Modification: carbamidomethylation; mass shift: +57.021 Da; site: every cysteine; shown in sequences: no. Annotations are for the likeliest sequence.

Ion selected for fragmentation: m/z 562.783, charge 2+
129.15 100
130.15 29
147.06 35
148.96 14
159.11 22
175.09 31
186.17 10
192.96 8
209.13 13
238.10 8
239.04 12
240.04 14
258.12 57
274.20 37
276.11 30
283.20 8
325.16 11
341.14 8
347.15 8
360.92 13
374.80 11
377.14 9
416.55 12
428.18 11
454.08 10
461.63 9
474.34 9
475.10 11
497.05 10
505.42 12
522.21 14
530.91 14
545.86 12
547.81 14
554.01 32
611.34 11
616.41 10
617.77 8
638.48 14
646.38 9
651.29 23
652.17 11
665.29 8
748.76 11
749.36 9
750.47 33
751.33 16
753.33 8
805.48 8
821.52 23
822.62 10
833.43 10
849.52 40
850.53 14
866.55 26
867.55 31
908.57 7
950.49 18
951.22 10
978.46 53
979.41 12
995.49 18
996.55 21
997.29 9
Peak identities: 129.15 -> y1-H2O; 147.06 -> y1; 238.10 -> y4 2+; 276.11 -> y2; 474.34 -> y4; 522.21 -> b4; 554.01 -> p-H2O 2+; 651.29 -> b5; 652.17 -> b5 isotope; 750.47 -> b6; 751.33 -> b6 isotope; 849.52 -> b7; 850.53 -> b7 isotope; 978.46 -> b8; 979.41 -> b8 isotope
Sequences that fit:
- SRYDEVVEK, probability 99%
Theoretical neutral mass: 1123.5510 Da; Intensity explained: 38%; Bond coverage: 5 of 8; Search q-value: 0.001; Precursor neutral mass: 1123.551 Da

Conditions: Species: Mycolicibacterium smegmatis. Sample details: material: whole cells; medium: Middlebrook 7H9; time: mid-exponential phase (OD600 0.8); genotype: nagA deletion mutant. Enzymatic digestion was performed using trypsin. The peptides were measured on Orbitrap Fusion. Low-resolution MS/MS; allow 0.5 m/z on fragment masses.